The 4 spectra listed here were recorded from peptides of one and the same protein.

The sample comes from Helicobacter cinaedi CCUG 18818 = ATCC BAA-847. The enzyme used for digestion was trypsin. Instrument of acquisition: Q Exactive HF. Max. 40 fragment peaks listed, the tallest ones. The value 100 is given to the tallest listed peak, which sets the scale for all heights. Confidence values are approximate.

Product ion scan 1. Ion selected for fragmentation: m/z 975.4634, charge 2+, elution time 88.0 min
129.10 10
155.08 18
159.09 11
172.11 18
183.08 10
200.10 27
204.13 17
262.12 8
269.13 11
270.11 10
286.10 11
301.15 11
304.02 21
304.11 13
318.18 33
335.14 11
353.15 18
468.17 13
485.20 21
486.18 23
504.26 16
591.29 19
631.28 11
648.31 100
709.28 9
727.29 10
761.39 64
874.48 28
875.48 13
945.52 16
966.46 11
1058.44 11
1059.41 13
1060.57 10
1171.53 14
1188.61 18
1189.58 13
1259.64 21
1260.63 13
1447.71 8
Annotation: y6 at 648.31, y7 at 761.39, y3 at 318.18, y8 at 874.48, b2 at 200.10, b5-NH3 at 486.18, b5-H2O at 485.20, y12 at 1259.64, y5 at 591.29, a2 at 172.11, y11 at 1188.61, y2 at 204.13, y4 at 504.26, y9 at 945.52, b12-H2O at 1171.53, internal STD at 304.11, b11-H2O at 1058.44, b3-H2O at 269.13, internal STD-H2O at 286.10, precursor-H2O²⁺ at 966.46, imm W at 159.09, y3-NH3 at 301.15, y6-NH3 at 631.28, y1-H2O at 129.10, b3-NH3 at 270.11, b2-NH3 at 183.08, y14 at 1447.71
Rank 1: QASTDSTAENAIIGSWNGK
Conf.: 0.99

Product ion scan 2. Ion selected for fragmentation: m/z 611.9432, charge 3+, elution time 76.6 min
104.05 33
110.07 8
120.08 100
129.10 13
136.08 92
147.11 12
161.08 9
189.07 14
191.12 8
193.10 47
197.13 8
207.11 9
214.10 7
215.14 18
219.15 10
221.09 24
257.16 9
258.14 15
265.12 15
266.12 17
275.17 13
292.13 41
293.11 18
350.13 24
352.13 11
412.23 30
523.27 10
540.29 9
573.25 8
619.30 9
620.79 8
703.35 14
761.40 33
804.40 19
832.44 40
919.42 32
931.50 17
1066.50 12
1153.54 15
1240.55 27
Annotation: imm F at 120.08, imm Y at 136.08, internal GY-CO at 193.10, internal YQ at 292.13, imm M at 104.05, y7 at 919.42, y3 at 412.23, y10 at 1240.55, internal GY at 221.09, internal GYE at 350.13, y6 at 804.40, internal QH at 266.12, y9 at 1153.54, internal TY at 265.12, y2-NH3 at 258.14, y5 at 703.35, b2 at 189.07, y2 at 275.17, y1-H2O at 129.10, y8 at 1066.50, y1 at 147.11, b3 at 352.13, y4-NH3 at 523.27, y4 at 540.29, a2 at 161.08, y2-H2O at 257.16, y10²⁺ at 620.79, imm H at 110.07
Rank 1: MGYELSSFDTYQHQK
Conf.: 0.99

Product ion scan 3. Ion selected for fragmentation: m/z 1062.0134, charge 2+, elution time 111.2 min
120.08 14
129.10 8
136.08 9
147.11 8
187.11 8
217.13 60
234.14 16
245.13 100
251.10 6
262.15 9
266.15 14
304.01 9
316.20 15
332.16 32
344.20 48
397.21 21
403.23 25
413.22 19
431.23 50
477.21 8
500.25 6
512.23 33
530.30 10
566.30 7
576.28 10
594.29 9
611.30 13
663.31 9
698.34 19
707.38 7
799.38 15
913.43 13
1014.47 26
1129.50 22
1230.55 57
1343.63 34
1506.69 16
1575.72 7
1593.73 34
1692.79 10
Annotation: internal PF at 245.13, internal PF-CO at 217.13, y11 at 1230.55, b4 at 431.23, internal PFV at 344.20, y12 at 1343.63, y14 at 1593.73, y4 at 512.23, internal SPF at 332.16, y9 at 1014.47, a4 at 403.23, y10 at 1129.50, y3 at 397.21, y6 at 698.34, b4-H2O at 413.22, y2 at 234.14, y13 at 1506.69, y7 at 799.38, b3-H2O at 266.15, imm F at 120.08, y5 at 611.30, y8 at 913.43, b5 at 530.30, y15 at 1692.79, imm Y at 136.08, internal PFVSY at 594.29, y12-H2O²⁺ at 663.31, b2 at 187.11, y1-H2O at 129.10, y1 at 147.11, y14-H2O at 1575.72, internal PFVSYL at 707.38, internal SY at 251.10
Rank 1: VSPFVSYLTDTNTSVDYSK
Conf.: 0.99

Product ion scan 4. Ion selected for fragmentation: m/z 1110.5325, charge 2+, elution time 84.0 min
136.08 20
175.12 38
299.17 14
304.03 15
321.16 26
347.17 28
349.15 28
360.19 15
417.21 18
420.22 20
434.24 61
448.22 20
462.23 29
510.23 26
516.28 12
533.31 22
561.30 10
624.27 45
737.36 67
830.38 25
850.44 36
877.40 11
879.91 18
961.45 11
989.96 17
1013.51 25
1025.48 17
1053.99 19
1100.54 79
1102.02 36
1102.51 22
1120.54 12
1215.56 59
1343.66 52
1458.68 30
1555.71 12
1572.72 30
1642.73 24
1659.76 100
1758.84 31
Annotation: y14 at 1659.76, y9 at 1100.54, y6 at 737.36, a5 at 434.24, y10 at 1215.56, y11 at 1343.66, y5 at 624.27, y1 at 175.12, precursor-NH3²⁺ at 1102.02, y7 at 850.44, y15 at 1758.84, y13 at 1572.72, y12 at 1458.68, b5 at 462.23, y3 at 347.17, internal GAGY at 349.15, y4 at 510.23, y14²⁺ at 830.38, y8 at 1013.51, y14-NH3 at 1642.73, b11-H2O at 1102.51, a6 at 533.31, internal LNYG at 448.22, imm Y at 136.08, y19²⁺ at 1053.99, y15²⁺ at 879.91, y17²⁺ at 989.96, y18²⁺ at 1025.48, b4 at 299.17, y13-NH3 at 1555.71, b11 at 1120.54, b9 at 877.40, y16²⁺ at 961.45, b6 at 561.30
Rank 1: LGAGYVSNDKDSYILNYGDR
Conf.: 0.99

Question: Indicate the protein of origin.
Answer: Outer membrane protein (HCBAA847_0961, A0AAI8MM87).

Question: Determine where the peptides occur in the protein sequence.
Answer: MGYELSSFDTYQHQK (178-192), VSPFVSYLTDTNTSVDYSK (213-231), LGAGYVSNDKDSYILNYGDR (296-315), QASTDSTAENAIIGSWNGK (394-412).

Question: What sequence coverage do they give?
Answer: 73/425 residues (17%).